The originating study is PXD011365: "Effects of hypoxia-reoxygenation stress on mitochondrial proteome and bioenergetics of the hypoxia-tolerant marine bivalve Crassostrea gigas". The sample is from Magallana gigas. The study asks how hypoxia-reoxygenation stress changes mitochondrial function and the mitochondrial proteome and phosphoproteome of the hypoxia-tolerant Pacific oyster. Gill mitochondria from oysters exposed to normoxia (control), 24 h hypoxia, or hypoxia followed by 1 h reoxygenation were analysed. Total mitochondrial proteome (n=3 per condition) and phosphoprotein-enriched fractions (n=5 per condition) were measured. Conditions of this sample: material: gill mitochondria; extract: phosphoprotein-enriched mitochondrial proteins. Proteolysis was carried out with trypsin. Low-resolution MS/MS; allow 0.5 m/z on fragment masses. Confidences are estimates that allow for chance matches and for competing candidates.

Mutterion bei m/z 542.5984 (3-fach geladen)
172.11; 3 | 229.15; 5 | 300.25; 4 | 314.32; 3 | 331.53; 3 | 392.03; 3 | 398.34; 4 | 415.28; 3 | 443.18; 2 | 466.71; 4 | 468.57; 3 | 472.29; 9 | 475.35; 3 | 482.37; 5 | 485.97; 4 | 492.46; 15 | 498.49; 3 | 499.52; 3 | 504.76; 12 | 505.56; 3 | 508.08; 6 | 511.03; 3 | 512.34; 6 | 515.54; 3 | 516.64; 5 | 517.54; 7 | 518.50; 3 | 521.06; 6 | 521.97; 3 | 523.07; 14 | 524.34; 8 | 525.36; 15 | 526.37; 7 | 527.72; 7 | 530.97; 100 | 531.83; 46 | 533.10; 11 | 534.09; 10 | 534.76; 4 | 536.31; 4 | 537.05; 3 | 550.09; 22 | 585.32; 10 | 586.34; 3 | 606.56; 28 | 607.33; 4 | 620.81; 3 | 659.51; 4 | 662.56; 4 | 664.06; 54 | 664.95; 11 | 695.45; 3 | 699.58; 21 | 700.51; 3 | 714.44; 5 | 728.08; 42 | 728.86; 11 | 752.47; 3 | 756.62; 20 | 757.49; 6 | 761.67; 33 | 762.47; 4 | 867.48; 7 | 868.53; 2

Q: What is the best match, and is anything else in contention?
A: NGGADIDRIEIC[Carbamidomethyl]HR
Certainty: firm, 99%

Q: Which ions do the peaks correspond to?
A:
472.29 → y3
585.32 → y4
714.44 → y5
492.46 → y7++
550.09 → y8++
606.56 → y9++
664.06 → y10++
699.58 → y11++
728.08 → y12++
756.62 → y13++
504.76 → y13+++
172.11 → b2
229.15 → b3
300.25 → b4
415.28 → b5
586.34 → y4 M+1